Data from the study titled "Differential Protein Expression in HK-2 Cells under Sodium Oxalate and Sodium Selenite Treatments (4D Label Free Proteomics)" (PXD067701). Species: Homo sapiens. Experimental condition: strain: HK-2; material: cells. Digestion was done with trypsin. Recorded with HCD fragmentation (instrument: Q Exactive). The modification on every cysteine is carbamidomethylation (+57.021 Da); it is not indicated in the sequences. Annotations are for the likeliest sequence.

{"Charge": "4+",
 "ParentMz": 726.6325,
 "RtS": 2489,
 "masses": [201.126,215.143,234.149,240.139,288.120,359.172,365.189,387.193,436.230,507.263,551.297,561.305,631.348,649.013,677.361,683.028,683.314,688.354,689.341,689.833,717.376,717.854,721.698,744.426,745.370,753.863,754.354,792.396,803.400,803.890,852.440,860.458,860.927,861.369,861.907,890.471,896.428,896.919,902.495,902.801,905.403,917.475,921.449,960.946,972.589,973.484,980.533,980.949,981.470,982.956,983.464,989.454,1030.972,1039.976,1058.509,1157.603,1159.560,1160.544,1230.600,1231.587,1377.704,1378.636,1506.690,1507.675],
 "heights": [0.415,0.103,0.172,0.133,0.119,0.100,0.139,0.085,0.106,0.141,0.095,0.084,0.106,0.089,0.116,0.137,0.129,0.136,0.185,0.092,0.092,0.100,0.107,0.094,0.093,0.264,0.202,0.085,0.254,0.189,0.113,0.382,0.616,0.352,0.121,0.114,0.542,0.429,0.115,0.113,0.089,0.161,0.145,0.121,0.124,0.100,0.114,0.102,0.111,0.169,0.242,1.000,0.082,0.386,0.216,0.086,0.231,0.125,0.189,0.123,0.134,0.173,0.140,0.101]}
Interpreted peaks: y6 at 631.348 | y7 +L at 744.426 | y16-H2O(2+) at 890.471 | b7-H2O at 803.400
Matches: {"VVEINHEDLGHDHVSHLDILAVQEGK": "uncertain, 60%"}